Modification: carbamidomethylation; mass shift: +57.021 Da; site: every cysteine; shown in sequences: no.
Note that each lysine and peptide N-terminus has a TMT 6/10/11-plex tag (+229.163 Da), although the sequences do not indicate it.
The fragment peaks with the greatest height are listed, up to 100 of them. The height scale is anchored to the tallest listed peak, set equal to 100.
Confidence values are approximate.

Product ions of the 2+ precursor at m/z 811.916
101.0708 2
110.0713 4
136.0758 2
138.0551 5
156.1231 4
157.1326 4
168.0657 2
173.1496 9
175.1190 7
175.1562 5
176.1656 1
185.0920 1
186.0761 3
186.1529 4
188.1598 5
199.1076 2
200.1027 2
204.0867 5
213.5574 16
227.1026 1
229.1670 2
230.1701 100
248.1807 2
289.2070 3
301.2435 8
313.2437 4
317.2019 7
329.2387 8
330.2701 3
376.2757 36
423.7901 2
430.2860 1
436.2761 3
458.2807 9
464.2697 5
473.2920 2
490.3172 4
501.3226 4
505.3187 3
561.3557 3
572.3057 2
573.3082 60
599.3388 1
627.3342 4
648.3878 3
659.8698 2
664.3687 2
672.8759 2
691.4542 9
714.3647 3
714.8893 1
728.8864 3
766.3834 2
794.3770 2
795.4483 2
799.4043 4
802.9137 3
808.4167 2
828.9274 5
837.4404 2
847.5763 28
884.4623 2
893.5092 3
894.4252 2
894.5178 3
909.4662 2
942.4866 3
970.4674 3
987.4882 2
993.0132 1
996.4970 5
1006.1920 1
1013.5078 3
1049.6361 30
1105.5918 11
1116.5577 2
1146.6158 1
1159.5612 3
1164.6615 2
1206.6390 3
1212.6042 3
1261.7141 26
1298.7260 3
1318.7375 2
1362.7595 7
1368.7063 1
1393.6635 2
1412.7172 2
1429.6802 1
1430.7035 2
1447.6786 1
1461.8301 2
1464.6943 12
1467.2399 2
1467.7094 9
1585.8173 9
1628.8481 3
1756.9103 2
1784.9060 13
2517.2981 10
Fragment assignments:
imm. Q 101.0708
imm. Y 136.0758
whole tag 230.1701
a1 289.2070
b1 317.2019
y1 376.2757
a2 436.2761
b2 464.2697
y3 561.3557
a3 599.3388
b3 627.3342
y4 648.3878
b4 714.3647
p-H2O^2 802.9137
y5 808.4167
y6 909.4662
y7 996.4970
y8 1159.5612
Proposed sequence: SFYSTCSGQK, very likely, 90%
Molecular formula: C65[13C]8H113N15[15N]2O22S | Monoisotopic mass: 1621.8176 Da | Share of listed intensity explained: 29% | Backbone bonds with an ion: 8 of 9 | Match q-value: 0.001 | Protein match: Plakophilin-1 (PKP1, Q13835) | Protein positions: 185-194 | Organism: Homo sapiens | Cleavage: one end was not made by the enzyme | Order taken from the database: G8-Q9

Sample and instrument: This one is from Homo sapiens. enzyme=trypsin. Mass spectrometer: Q Exactive HF-X. The software merged each recognised isotope cluster into one peak at charge 1.